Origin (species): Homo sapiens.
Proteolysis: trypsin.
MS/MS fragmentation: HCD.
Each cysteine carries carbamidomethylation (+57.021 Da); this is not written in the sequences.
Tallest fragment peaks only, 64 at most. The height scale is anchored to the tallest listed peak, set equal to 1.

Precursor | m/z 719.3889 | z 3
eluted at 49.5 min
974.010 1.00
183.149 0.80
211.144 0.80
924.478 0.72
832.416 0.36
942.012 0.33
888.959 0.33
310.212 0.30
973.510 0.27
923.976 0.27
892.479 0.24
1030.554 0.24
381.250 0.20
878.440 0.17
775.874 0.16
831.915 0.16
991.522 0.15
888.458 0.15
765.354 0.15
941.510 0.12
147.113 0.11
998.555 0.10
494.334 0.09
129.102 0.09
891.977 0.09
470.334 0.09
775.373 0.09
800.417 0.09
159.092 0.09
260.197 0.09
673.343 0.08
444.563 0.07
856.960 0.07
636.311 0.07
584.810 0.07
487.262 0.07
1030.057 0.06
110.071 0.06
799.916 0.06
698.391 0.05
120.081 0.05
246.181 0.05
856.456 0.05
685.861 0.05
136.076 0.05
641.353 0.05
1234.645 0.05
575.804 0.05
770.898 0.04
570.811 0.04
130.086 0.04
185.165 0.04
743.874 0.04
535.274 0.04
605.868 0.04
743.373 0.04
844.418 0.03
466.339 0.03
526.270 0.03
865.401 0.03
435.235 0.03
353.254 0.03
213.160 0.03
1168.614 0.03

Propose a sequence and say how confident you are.
1. PLVALLDGRDCTVEM[Oxidation]PILK (0.99)

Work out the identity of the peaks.
129.102 = y1-H2O; 130.086 = y1-NH3; 147.113 = y1; 183.149 = a2; 211.144 = b2; 260.197 = y2; 310.212 = b3; 353.254 = a4; 381.250 = b4; 466.339 = a5; 470.334 = y4; 494.334 = b5; 743.373 = y13-CH4SO++; 743.874 = y13-CH4SO++ 13C; 775.373 = y13++; 775.874 = y13++ 13C; 799.916 = y14-CH4SO++; 800.417 = y14-CH4SO++ 13C; 831.915 = y14++; 856.456 = y15-CH4SO++; 856.960 = y15-CH4SO++ 13C; 888.458 = y15++; 891.977 = y16-CH4SO++; 923.976 = y16++; 941.510 = y17-CH4SO++; 973.510 = y17++; 1030.057 = y18++